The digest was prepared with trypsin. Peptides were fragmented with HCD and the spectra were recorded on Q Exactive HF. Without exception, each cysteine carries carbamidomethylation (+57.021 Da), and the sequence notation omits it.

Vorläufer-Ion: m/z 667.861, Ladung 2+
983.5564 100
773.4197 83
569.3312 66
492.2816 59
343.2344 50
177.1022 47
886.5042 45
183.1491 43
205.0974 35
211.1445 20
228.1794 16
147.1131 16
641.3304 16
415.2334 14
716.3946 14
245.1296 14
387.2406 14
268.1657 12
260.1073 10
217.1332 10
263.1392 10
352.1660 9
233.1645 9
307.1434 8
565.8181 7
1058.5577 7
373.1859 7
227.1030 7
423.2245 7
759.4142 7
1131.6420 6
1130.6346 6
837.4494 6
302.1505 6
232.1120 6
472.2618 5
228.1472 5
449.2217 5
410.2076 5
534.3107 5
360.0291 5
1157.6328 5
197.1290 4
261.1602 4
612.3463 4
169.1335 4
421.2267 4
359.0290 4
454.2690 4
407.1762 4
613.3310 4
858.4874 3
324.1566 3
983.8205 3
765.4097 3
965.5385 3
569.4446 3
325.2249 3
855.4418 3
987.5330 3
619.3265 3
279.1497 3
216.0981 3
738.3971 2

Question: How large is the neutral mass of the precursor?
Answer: 1333.707 Da, obtained as 2 × (m/z − 1.00728).

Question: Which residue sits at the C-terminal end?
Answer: It is lysine (K).

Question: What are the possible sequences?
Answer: GFFPLGFPEPVK, 99%

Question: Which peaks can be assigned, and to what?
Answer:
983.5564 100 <y9>
773.4197 83 <y7>
569.3312 66 <y5>
492.2816 59 <y9²⁺>
343.2344 50 <y3>
177.1022 47 <a2>
886.5042 45 <y8>
183.1491 43 <int. PL-CO>
205.0974 35 <b2>
211.1445 20 <int. PL>
228.1794 16 <none>
147.1131 16 <y1>
641.3304 16 <int. PLGFPE>
415.2334 14 <int. FPLG>
716.3946 14 <y6>
245.1296 14 <int. FP>
387.2406 14 <none>
268.1657 12 <int. PLG>
260.1073 10 <none>
217.1332 10 <int. FP-CO>
263.1392 10 <none>
352.1660 9 <b3>
233.1645 9 <none>
307.1434 8 <none>
565.8181 7 <y10²⁺>
1058.5577 7 <none>
373.1859 7 <none>
227.1030 7 <int. PE>
423.2245 7 <int. PEPV>
759.4142 7 <none>
1131.6420 6 <y10+i>
1130.6346 6 <y10>
837.4494 6 <none>
302.1505 6 <int. GFP>
232.1120 6 <none>
472.2618 5 <none>
228.1472 5 <none>
449.2217 5 <b4>
410.2076 5 <none>
534.3107 5 <none>
360.0291 5 <none>
1157.6328 5 <none>
197.1290 4 <int. PV>
261.1602 4 <none>
612.3463 4 <none>
169.1335 4 <int. PV-CO>
421.2267 4 <a4>
359.0290 4 <none>
454.2690 4 <y4-H2O>
407.1762 4 <none>
613.3310 4 <none>
858.4874 3 <none>
324.1566 3 <int. PEP>
983.8205 3 <none>
765.4097 3 <none>
965.5385 3 <y9-H2O>
569.4446 3 <none>
325.2249 3 <y3-H2O>
855.4418 3 <none>
987.5330 3 <none>
619.3265 3 <b6>
279.1497 3 <none>
216.0981 3 <none>
738.3971 2 <none>

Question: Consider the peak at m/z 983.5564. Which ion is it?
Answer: The signal at m/z 983.5564 is annotated y9: the last 9 residues (PLGFPEPVK), charge 1+.